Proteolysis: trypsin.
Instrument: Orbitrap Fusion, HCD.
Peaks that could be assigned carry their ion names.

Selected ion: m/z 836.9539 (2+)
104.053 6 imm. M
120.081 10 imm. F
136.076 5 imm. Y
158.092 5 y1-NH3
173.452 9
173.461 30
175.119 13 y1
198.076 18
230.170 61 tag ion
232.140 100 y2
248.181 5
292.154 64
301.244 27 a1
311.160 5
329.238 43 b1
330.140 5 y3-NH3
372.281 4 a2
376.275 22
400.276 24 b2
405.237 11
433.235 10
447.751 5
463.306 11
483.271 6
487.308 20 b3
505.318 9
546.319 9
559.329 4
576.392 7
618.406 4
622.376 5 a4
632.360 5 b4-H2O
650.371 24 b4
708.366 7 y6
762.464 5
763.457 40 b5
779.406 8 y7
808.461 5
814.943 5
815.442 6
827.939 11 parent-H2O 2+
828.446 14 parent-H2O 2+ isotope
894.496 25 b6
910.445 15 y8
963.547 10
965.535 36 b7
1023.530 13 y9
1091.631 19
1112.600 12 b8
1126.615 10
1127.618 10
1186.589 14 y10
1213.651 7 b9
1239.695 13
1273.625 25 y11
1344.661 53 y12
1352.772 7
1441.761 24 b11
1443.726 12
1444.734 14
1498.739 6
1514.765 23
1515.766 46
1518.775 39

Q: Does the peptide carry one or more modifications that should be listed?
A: Affirmative: a TMT 6/10/11-plex tag on the N-terminus.

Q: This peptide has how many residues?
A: Number of residues: 13.

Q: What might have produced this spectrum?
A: [+229.1629]-VASYIMAFTLDGR
Reliability: high

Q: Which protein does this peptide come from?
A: Soluble calcium-activated nucleotidase 1 (CANT1, Q8WVQ1), residues 370 to 382.

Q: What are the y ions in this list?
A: y1, y2, y6, y7, y8, y9, y10, y11 and y12.

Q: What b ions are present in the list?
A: b1, b2, b3, b4, b5, b6, b7, b8, b9 and b11.